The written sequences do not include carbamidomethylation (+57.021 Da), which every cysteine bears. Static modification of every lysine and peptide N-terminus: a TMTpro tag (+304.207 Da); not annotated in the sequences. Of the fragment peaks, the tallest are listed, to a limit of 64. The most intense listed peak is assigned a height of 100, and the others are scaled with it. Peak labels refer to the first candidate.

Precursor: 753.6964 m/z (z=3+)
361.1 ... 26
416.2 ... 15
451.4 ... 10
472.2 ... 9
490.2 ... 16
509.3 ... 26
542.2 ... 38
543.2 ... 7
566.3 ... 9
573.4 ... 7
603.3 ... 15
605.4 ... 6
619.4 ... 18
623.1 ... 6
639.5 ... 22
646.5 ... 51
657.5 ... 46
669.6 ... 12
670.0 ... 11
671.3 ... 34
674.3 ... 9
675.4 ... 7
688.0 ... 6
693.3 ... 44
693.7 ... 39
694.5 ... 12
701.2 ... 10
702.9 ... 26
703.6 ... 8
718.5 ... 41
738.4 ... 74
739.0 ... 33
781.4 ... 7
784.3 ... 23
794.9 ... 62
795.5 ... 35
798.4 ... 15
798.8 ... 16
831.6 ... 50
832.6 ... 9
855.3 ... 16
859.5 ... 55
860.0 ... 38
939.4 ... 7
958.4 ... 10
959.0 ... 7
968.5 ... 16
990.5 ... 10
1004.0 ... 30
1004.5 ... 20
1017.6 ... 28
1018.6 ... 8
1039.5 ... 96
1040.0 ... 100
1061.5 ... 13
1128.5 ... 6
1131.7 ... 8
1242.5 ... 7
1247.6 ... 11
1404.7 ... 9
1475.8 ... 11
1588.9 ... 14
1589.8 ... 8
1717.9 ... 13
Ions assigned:
542.2 → y4
671.3 → y5 +E
784.3 → y6 +L
855.3 → y7 +A
968.5 → y8 +L
1128.5 → y9 +C
1242.5 → y10 +N
605.4 → b3 +GDQ
718.5 → b4 +I
831.6 → b5 +L
1017.6 → b6 +W
509.3 → b6^2
1131.7 → b7 +N
566.3 → b7^2
646.5 → b8^2 +C
1404.7 → b9 +L
702.9 → b9^2
1475.8 → b10 +A
738.4 → b10^2
1588.9 → b11 +L
794.9 → b11^2
1717.9 → b12 +E
859.5 → b12^2
939.4 → b13^2 +C
1004.0 → b14^2 +E
1039.5 → b15^2 +A
543.2 → y4+i
832.6 → b5+i
1018.6 → b6+i
1589.8 → b11+i
Assignment: GDQILWNCLALECEAY, 99%
PTMs: only the fixed ones; Chemical formula: C93[13C]7H152N22[15N]2O31S2; Precursor mass error: +0.1 ppm; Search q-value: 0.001; Organism: Streptomyces formicae; Neutral mass: 2258.067 Da; Residues the ladder does not order: G1-Q3

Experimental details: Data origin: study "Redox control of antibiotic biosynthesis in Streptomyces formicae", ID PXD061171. Sample source (organism): Streptomyces formicae. Sample conditions: material: whole-cell biomass; medium: SFM agar; time: 5 days growth. The digest was prepared with trypsin. Which instrument and fragmentation? Orbitrap Eclipse and CID. MS2 resolution: low (0.5 m/z tolerance).